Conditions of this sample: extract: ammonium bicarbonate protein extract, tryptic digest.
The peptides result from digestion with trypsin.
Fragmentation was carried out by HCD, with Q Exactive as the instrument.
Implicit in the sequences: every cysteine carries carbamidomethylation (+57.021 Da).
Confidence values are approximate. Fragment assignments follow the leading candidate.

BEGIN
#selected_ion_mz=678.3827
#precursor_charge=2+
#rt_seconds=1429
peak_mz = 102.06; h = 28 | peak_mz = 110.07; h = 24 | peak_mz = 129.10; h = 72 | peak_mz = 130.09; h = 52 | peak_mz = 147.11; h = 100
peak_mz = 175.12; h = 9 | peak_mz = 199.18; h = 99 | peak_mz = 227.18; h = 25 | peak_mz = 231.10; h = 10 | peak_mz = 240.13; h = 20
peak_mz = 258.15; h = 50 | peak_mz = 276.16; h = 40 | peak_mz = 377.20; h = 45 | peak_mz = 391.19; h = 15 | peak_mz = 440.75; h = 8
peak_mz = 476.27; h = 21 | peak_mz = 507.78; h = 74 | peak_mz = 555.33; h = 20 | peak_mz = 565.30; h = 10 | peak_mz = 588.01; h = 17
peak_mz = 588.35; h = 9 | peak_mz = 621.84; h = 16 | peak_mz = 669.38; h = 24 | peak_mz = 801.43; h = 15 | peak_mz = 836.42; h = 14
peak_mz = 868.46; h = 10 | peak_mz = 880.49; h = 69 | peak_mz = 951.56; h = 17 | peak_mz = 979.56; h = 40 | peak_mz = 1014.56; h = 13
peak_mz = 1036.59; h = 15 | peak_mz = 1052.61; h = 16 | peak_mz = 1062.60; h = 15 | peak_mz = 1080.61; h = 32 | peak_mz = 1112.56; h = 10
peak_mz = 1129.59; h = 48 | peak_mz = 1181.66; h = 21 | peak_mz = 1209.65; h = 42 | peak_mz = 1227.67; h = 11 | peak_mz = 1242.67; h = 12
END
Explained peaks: 147.11 (y1), 276.16 (y2), 377.20 (y3), 476.27 (y4), 801.43 (y7), 1014.56 (y9), 507.78 (y9++), 1129.59 (y10), 565.30 (y10++), 1242.67 (y11), 621.84 (y11++), 227.18 (b2), 555.33 (b5), 880.49 (b8), 440.75 (b8++), 979.56 (b9), 1080.61 (b10), 1209.65 (b11), 129.10 (y1-H2O), 130.09 (y1-NH3), 258.15 (y2-H2O), 1112.56 (y10-NH3), 1062.60 (b10-H2O), 199.18 (a2), 951.56 (a9), 1052.61 (a10), 1181.66 (a11), 669.38 (precursor-H2O++), 231.10 (int(TE)), 102.06 (Imm-E)
Interpretation: IIDGRPVEVTEK
Certainty: 99%
PTMs: none | Molecular formula: C59H102N16O20 | Mass error: +3.8 ppm | Bond coverage: 8 of 11 | Observed mass: 1354.751 Da